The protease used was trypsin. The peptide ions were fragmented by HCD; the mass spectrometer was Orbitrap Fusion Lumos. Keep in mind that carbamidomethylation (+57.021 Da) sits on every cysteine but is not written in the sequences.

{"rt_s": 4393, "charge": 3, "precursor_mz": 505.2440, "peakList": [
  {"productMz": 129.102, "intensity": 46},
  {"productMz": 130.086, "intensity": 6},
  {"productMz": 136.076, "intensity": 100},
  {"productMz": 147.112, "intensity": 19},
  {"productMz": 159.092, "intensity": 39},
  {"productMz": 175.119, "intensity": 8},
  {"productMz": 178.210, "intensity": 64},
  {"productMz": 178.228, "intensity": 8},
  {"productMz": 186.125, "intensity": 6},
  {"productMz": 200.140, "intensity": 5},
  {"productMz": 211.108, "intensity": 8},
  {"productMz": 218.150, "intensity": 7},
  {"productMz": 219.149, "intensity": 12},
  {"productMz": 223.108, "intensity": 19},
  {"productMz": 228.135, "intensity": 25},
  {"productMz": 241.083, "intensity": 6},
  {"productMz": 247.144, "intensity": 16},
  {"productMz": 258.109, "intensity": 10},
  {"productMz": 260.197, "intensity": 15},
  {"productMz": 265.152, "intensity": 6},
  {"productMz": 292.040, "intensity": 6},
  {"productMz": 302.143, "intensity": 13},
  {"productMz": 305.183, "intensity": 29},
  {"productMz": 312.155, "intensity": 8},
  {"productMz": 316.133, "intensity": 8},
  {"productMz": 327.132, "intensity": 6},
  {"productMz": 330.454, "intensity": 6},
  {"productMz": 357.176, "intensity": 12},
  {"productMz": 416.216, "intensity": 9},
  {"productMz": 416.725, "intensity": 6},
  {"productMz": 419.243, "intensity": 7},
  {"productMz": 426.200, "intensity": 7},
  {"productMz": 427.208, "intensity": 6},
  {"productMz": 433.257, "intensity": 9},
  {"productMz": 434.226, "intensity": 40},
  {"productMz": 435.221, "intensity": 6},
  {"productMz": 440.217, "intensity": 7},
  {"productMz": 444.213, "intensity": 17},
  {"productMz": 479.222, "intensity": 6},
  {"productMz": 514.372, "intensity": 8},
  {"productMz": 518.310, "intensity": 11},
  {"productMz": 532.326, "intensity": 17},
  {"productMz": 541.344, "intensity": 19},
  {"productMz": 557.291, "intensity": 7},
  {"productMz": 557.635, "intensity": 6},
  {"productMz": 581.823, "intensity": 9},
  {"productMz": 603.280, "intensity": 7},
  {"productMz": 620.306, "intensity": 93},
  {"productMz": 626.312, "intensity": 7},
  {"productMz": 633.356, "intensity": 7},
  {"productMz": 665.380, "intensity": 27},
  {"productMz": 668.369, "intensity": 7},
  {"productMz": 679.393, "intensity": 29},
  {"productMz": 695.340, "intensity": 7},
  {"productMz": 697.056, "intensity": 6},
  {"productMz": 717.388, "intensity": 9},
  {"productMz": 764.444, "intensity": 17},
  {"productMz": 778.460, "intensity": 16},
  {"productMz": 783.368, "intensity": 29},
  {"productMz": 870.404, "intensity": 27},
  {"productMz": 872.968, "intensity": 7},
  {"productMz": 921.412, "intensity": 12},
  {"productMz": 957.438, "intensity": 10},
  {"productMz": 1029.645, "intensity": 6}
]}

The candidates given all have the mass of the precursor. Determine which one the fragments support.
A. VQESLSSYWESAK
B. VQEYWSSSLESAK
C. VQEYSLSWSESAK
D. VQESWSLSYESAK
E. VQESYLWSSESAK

VQESLSSYWESAK, labeled A.

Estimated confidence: very strong
Marked peaks: 147.112 [y1], 218.150 [y2], 305.183 [y3], 434.226 [y4], 620.306 [y5], 783.368 [y6], 870.404 [y7], 957.438 [y8], 479.222 [y8^2], 228.135 [b2], 357.176 [b3], 444.213 [b4], 557.291 [b5], 129.102 [y1-18], 130.086 [y1-17], 416.216 [y4-18], 603.280 [y5-17], 302.143 [y5-17^2], 211.108 [b2-17], 426.200 [b4-18], 626.312 [b6-18], 200.140 [a2], 258.109 [internal QE], 136.076 [Y immonium], 159.092 [W immonium]